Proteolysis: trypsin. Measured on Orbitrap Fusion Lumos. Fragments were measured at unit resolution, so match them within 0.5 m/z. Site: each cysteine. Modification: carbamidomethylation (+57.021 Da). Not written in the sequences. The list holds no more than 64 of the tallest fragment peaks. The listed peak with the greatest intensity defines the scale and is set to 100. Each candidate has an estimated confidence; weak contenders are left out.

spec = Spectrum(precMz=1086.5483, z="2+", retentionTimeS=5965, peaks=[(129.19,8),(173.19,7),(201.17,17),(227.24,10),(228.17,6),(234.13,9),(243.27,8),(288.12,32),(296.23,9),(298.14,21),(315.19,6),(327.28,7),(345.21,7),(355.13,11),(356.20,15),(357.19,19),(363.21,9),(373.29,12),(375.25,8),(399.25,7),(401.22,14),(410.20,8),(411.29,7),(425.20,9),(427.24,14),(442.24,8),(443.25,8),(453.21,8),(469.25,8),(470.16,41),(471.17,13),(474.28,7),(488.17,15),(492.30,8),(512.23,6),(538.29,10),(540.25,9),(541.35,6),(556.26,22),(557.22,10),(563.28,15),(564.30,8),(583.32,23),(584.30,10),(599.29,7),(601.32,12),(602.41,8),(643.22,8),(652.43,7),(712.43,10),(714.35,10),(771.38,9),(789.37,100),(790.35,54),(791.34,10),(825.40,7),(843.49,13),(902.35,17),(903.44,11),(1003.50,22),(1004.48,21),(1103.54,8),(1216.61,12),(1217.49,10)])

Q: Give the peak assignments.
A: y(2) +SK 234.13, y(3) +E 363.21, y(4) +E 492.30, y(5) +A 563.28, y(7) +PE 789.37, y(8) +L 902.35, y(9) +T 1003.50, y(11) +NV 1216.61, b(2) +DG 173.19, b(3) +D 288.12, b(4) +I 401.22, b(5) +S 488.17, b(6) +I 601.32, b(7) +L 714.35, b(8) +E 843.49, y(1)-H2O 129.19, y(3)-H2O 345.21, y(4)-H2O 474.28, y(7)-H2O 771.38, b(5)-H2O 470.16, b(6)-H2O 583.32, b(8)-H2O 825.40, b(5)-H2O M+1 471.17, b(6)-H2O M+1 584.30, y(7) M+1 790.35, y(8) M+1 903.44, y(11) M+1 1217.49

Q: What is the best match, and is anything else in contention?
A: DGDISILELNVTLPEAEESK
Est. probability: 0.99

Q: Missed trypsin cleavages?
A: It has none.